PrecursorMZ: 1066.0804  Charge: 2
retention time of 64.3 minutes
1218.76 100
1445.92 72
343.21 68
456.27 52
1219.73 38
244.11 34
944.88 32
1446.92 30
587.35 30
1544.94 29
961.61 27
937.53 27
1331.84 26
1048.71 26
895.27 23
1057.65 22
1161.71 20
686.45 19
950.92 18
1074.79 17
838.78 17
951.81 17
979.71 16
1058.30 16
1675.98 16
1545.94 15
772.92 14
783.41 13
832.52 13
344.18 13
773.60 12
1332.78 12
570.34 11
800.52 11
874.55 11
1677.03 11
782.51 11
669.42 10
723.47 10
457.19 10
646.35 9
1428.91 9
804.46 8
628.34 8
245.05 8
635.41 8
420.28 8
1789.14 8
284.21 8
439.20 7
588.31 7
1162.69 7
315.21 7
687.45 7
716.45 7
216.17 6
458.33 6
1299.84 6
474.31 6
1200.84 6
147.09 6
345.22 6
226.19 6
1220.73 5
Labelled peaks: y1 (147.09) | a2 (216.17) | b2-H2O (226.19) | b2 (244.11) | a3 (315.21) | b3 (343.21) | b4-NH3 (439.20) | b4 (456.27) | b4 isotope (457.19) | b5-NH3 (570.34) | b5 (587.35) | b5 isotope (588.31) | b6-NH3 (669.42) | b6 (686.45) | b6 isotope (687.45) | y7 (716.45) | y15 2+ (723.47) | y16 2+ (772.92) | y8 (773.60) | b7-H2O (782.51) | b7-NH3 (783.41) | b7 (800.52) | y17 2+ (838.78) | y9 (874.55) | y18 2+ (895.27) | y19 2+ (944.88) | y10 (961.61) | y11 (1074.79) | y12 (1161.71) | y12 isotope (1162.69) | y13-H2O (1200.84) | y13 (1218.76) | y13 isotope (1219.73) | y14 (1331.84) | y14 isotope (1332.78) | y15-NH3 (1428.91) | y15 (1445.92) | y15 isotope (1446.92) | y16 (1544.94) | y16 isotope (1545.94) | y17 (1675.98) | y17 isotope (1677.03) | y18 (1789.14)
Candidate sequences:
1. NEVLMVNIGSLSTGGRVSAVK [0.99]
Mods: none; Calculated monoisotopic mass: 2130.1467 Da; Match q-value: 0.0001; Order not fixed by the main ion series: N1-E2, G15-V20

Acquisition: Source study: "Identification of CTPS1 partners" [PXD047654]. Organism(s): Homo sapiens. The protein sample was treated with trypsin for digestion. Acquisition details: instrument Orbitrap Fusion, fragmentation HCD. Fragment masses are of low resolution, good to about 0.5 m/z.